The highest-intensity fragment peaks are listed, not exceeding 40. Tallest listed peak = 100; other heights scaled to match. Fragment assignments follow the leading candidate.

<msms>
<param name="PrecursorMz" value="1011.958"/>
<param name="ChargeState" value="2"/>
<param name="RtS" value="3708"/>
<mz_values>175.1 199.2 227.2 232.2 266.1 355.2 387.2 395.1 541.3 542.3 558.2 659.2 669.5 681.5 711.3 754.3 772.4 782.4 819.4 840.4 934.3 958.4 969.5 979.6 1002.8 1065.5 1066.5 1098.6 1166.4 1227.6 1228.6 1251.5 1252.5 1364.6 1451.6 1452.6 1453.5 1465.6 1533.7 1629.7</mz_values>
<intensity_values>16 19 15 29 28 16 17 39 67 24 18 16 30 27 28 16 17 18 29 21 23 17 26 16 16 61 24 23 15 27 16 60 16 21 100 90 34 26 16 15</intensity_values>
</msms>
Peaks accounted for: 175.1 (y(1) +R) | 819.4 (y(7)) | 934.3 (y(8) +D) | 1065.5 (y(9) +M) | 1251.5 (y(10) +W) | 1364.6 (y(11) +L) | 1465.6 (y(12) +T) | 266.1 (b(3) +AGH) | 395.1 (b(4) +E) | 558.2 (b(5) +Y) | 659.2 (b(6) +T) | 772.4 (b(7) +L) | 958.4 (b(8) +W) | 387.2 (y(3)-H2O) | 754.3 (b(7)-H2O) | 1002.8 (prec-H2O++) | 1066.5 (y(9) iso1) | 1252.5 (y(10) iso1)
Match: AGHEYTLWMDGEEVMVR
How sure: 99%
Formula: C88H131N23O28S2
Backbone bonds with an ion: 9 of 16
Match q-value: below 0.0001

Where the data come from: The digesting enzyme was trypsin. Fragmentation by HCD; spectra measured on Orbitrap Fusion. Fragments were measured at unit resolution, so match them within 0.5 m/z.